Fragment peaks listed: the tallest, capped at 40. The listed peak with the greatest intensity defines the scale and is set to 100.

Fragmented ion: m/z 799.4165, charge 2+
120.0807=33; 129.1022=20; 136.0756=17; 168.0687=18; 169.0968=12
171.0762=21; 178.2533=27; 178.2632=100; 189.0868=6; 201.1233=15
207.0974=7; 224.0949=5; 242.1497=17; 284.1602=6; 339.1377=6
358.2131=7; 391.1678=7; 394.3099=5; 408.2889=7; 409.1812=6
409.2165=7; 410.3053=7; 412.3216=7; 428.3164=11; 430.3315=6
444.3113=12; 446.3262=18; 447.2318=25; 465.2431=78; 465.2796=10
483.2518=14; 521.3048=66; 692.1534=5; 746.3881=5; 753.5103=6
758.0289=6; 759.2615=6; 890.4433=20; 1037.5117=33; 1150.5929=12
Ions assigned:
207.0974 y2 +ST
169.0968 b2 +AP
890.4433 b8
1037.5117 b9 +F
1150.5929 b10 +L
189.0868 y2-18
120.0807 imm(F)
Rank 1: APLFFADQFLQLST
How sure: 90%
Alternative assignments: none
Molecular formula: C77H112N16O21
Monoisotopic mass: 1596.8188 Da
Matched intensity: 18%
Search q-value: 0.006
Species: Homo sapiens
Measured neutral mass: 1596.818 Da
Order not shown by the fragments: A1-P2, L3-Q8, Q11-L12, S13-T14

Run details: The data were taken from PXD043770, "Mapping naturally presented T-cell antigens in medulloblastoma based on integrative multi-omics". The material is from Homo sapiens. Experimental condition: material: brain tumor tissue; clinical group: medulloblastoma; extract: HLA class II immunoprecipitation (Tü39 and L243). The samples were not digested with a protease. Peptides were fragmented with HCD and the spectra were recorded on Orbitrap Fusion Lumos.